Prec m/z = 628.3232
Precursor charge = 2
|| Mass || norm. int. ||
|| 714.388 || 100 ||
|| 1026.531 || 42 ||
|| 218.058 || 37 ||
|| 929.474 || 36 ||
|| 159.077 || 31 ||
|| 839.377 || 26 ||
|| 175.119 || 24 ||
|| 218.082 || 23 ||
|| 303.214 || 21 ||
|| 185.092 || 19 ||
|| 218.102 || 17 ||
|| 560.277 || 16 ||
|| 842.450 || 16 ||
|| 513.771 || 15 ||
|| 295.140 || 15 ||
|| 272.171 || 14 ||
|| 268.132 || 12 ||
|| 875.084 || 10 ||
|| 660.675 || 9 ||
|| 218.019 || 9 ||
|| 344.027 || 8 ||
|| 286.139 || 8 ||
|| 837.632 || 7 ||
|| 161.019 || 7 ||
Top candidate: ASAPSLDDPARR
P(correct): 0.90
Calculated mass: 1254.6317 Da; Error: +0.1 ppm; Bonds covered: 5 of 11; Precursor neutral mass: 1254.632 Da
Explained peaks:
159.077: b2
175.119: y1
513.771: y9^2
842.450: y7
929.474: y8
1026.531: y9

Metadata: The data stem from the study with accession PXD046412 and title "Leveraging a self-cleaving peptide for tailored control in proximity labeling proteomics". Organism of origin: Homo sapiens. Conditions of this sample: material: cells; extract: streptavidin pull-down of biotinylated proteins. Enzyme: trypsin. Data were collected on Q Exactive HF. Multiply charged fragments may be listed at their singly charged m/z, since the data were charge-deconvoluted.